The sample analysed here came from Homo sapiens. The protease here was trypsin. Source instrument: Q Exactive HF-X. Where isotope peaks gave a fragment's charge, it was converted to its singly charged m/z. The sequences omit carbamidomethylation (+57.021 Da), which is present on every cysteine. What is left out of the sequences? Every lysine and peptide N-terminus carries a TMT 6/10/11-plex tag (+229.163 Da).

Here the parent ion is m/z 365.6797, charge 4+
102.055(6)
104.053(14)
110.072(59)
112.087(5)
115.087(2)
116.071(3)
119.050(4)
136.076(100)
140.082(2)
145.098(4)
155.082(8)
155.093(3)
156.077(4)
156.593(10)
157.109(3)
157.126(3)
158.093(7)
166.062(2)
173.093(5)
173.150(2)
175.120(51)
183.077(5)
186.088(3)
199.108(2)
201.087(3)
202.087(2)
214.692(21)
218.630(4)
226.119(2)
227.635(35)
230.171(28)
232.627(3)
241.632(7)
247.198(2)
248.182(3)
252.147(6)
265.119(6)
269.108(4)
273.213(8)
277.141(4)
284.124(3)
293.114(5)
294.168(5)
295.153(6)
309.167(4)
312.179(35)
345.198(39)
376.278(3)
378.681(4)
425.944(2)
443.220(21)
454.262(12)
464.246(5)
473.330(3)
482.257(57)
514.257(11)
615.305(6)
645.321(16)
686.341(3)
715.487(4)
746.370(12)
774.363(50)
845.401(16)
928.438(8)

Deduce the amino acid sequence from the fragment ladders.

Precursor (4+) at m/z 365.6797: neutral mass 1458.690 Da.

y ions read from the C-terminal end; the starting point is water plus a proton (19.018):
y1 175.120: +156.102 = R
y2 312.179: +137.059 = H
y3 443.220: +131.041 = M
y4 514.257: +71.037 = A
y5 615.305: +101.048 = T
y6 686.341: +71.036 = A
Whole peptide (MH+) minus the last y ion: 773.36 = an unassigned stretch

Stepping through the b ions from the N-terminus, beginning from a proton (1.007):
b1 345.198: +344.191 = D with the terminal +229.16
b2 482.257: +137.059 = H
b3 645.321: +163.064 = Y
b4 774.363: +129.042 = E
b5 845.401: +71.038 = A

Matched to DHYEATAMHR, 1458.688 Da calc.

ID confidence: 99%
Peak identities: y(1) 175.120, y(2) 312.179, y(2)++ 156.593, y(3) 443.220, y(4) 514.257, y(5) 615.305, y(6) 686.341, b(1) 345.198, b(2) 482.257, b(2)++ 241.632, b(3) 645.321, b(4) 774.363, b(5) 845.401, y(1)-H2O 157.109, y(1)-NH3 158.093, y(2)-H2O 294.168, y(2)-NH3 295.153, b(2)-H2O 464.246, b(2)-H2O++ 232.627, b(4)-H2O++ 378.681, b(6)-H2O 928.438, a(2) 454.262, a(4) 746.370, internal-AT-CO 145.098, internal-AT-H2O 155.082, internal-AT 173.093, internal-EA-H2O 183.077, internal-EA 201.087, internal-YE-CO 265.119, internal-MH 269.108, internal-YE 293.114, imm E 102.055, imm M 104.053, imm H 110.072, imm R-NH3 112.087, imm Y 136.076, whole tag 230.171